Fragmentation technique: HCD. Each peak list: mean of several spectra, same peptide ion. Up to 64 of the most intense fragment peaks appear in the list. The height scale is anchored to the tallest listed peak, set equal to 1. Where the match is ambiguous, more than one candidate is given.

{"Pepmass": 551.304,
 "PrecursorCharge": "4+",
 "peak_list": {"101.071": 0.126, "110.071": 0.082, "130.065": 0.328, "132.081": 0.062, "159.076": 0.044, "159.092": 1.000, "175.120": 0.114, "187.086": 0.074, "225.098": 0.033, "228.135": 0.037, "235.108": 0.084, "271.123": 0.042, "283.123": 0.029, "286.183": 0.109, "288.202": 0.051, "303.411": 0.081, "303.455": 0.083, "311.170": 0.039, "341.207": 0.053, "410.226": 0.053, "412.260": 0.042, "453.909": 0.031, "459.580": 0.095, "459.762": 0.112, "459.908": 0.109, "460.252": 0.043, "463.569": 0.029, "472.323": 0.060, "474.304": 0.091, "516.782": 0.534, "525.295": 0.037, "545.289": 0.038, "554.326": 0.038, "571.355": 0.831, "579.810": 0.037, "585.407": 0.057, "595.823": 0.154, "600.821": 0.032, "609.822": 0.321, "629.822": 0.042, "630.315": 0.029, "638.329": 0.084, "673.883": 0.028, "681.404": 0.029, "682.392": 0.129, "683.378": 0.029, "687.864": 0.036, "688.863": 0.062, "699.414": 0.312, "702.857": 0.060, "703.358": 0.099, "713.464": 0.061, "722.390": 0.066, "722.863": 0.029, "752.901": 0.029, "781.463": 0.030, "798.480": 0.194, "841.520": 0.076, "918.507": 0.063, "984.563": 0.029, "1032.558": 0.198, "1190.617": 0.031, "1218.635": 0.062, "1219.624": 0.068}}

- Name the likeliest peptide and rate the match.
  HSVRELPVNWWVQPSVIR
Match probability: 99%
Other contenders: none in contention

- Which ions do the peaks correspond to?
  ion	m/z
Q immonium	101.071
H immonium	110.071
W immonium	159.092
y1	175.120
b2	225.098
internal-VQ	228.135
y5^2	286.183
y2	288.202
internal-PVN	311.170
y6-H2O^2	341.207
b7^2	410.226
b8^2	459.762
y4	474.304
b9^2	516.782
y5-NH3	554.326
y5	571.355
b10-H2O^2	600.821
b10^2	609.822
y6-H2O	681.404
y6-NH3	682.392
y11-H2O^2	683.378
y6	699.414
b11^2	702.857
b11^2 isotope	703.358
b6	722.390
y7-NH3	781.463
y7	798.480
b8	918.507
y8	984.563
b9	1032.558
b10	1218.635
b10 isotope	1219.624

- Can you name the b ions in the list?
  b2, b6, b7, b8, b9, b10 and b11.

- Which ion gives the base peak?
  The ion observed at m/z 159.092 is W immonium. It represents the immonium ion of tryptophan.

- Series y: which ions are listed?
  y1, y2, y4, y5, y6, y7 and y8.